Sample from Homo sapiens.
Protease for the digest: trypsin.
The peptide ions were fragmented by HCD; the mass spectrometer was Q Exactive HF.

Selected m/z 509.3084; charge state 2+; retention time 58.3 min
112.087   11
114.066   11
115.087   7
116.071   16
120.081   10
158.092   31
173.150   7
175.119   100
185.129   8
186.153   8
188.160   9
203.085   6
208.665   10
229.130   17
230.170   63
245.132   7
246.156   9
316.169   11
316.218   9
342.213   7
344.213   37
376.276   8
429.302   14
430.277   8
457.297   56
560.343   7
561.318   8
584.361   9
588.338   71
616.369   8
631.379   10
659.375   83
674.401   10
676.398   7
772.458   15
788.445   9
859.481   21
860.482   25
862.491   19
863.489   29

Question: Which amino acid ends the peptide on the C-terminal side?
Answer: Arginine [R].

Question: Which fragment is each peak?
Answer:
175.119 → y1 +R
246.156 → y2 +A
430.277 → y4 +AL
561.318 → y5 +M
674.401 → y6 +L
344.213 → b1 +(tmt)-N
457.297 → b2 +L
588.338 → b3 +M
659.375 → b4 +A
772.458 → b5 +L
158.092 → y1-NH3
229.130 → y2-NH3
342.213 → y3-NH3
316.218 → a1
429.302 → a2
560.343 → a3
631.379 → a4
185.129 → int. AL
203.085 → int. MA
245.132 → int. LM
316.169 → int. LMA
112.087 → Imm-R-NH3
230.170 → whole tag

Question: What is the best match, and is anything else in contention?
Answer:
#1 (tmt)-NLMALAR: 0.99

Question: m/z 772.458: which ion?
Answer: Ion b5 is the peak at m/z 772.458: the first 5 residues (NLMAL), charge 1+.

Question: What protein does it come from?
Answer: Synaptic vesicle membrane protein VAT-1 homolog (VAT1, Q99536), residues 297 to 303.